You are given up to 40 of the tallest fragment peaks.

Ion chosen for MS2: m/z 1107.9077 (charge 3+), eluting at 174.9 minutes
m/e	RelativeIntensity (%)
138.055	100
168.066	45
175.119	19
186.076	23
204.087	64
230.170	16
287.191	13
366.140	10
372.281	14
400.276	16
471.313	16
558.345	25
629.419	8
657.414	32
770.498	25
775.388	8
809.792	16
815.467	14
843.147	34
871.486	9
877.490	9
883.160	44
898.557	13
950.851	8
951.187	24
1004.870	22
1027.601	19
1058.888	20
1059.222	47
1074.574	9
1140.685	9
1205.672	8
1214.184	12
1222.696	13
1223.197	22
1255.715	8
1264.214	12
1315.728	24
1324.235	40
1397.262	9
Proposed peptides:
* [TMT6plex]-GIASVLQELN[Glycan:HexNAc2Hex2Fuc1]VTVVTSLC[Carbamidomethyl]RR with an M+1 precursor (90%)
Modifications: a TMT 6/10/11-plex tag on the N-terminus, an N-glycan of composition HexNAc2Hex2Fuc1 on N10 and carbamidomethylation on C18 | Chemical formula: C136[13C]4H243N32[15N]O56S | Theoretical neutral mass: 3319.7007 Da | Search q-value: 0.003 | Species: Homo sapiens
Fragment ions: 175.119 y1 +R, 287.191 b1 +[TMT6plex]-G, 400.276 b2 +I, 471.313 b3 +A, 558.345 b4 +S, 657.414 b5 +V, 770.498 b6 +L, 898.557 b7 +Q, 1027.601 b8 +E, 1140.685 b9 +L, 775.388 y6-17, 1074.574 y9-17, 372.281 a2, 629.419 a5, 138.055 ox HexNAc fragment, 168.066 ox HexNAc-2H2O, 186.076 ox HexNAc-H2O, 204.087 ox HexNAc, 366.140 ox HexHexNAc, 815.467 Y0(3+), 883.160 Y1(3+), 950.851 Y2(3+), 1004.870 Y3(3+), 1058.888 Y4(3+), 1222.696 Y0(2+), 1324.235 Y1(2+), 1397.262 Y1+Fuc(2+), 230.170 cleaved tag, 951.187 Y2(3+) iso1, 1059.222 Y4(3+) iso1, 1223.197 Y0(2+) iso1

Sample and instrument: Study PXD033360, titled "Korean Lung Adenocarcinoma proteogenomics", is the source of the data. The biological source of the sample is Homo sapiens. The digest was prepared with trypsin. The measurements used Q Exactive as the mass spectrometer and HCD for fragmentation.